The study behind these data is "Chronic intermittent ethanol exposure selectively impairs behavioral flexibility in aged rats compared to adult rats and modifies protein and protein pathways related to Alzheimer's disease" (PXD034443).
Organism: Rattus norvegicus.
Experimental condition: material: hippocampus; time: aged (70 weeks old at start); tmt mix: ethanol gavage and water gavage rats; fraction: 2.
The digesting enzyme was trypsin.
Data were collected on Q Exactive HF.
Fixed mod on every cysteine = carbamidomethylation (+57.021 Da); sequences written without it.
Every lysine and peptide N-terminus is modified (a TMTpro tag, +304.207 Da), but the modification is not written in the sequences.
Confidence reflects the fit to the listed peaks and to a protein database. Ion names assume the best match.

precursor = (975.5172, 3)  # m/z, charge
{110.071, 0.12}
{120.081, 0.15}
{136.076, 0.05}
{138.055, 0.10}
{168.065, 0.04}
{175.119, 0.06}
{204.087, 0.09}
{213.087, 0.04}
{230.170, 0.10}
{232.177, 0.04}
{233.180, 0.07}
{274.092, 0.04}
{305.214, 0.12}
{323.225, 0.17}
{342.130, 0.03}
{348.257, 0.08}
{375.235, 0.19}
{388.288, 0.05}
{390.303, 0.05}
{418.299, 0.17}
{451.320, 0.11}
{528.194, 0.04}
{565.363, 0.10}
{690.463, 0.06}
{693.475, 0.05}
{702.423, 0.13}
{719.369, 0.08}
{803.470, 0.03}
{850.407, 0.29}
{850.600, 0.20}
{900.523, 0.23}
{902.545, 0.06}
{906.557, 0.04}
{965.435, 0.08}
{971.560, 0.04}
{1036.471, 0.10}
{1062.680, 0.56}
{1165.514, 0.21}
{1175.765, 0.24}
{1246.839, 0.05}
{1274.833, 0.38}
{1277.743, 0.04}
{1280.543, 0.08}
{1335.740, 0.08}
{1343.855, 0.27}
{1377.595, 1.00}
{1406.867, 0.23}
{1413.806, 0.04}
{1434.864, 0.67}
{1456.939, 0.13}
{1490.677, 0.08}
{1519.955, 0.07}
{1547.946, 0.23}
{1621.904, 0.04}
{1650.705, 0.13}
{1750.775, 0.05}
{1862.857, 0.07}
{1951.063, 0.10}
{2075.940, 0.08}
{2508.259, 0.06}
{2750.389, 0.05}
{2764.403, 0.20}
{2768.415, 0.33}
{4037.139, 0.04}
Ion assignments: 175.119 (y1) | 213.087 (internal PD) | 305.214 (tag ion) | 342.130 (internal PDE) | 375.235 (y3) | 390.303 (a1) | 418.299 (b1) | 528.194 (internal PDEAD) | 719.369 (y7) | 850.407 (y8) | 850.600 (b2) | 965.435 (y9) | 971.560 (b12-H2O^2+) | 1036.471 (y10) | 1062.680 (b4) | 1165.514 (y11) | 1175.765 (b5) | 1246.839 (a6) | 1274.833 (b6) | 1280.543 (y12) | 1377.595 (y13) | 1406.867 (a7) | 1434.864 (b7) | 1490.677 (y14) | 1519.955 (a8) | 1547.946 (b8) | 1650.705 (y15) | 1862.857 (y17)
Matches:
  LKPDIVCIPDEADMGTADSLR [0.99]
Chemical formula: C113[13C]14H212N28[15N]4O41S2; Theoretical neutral mass: 2923.5280 Da; Taxon: Rattus norvegicus; Measured neutral mass: 2923.530 Da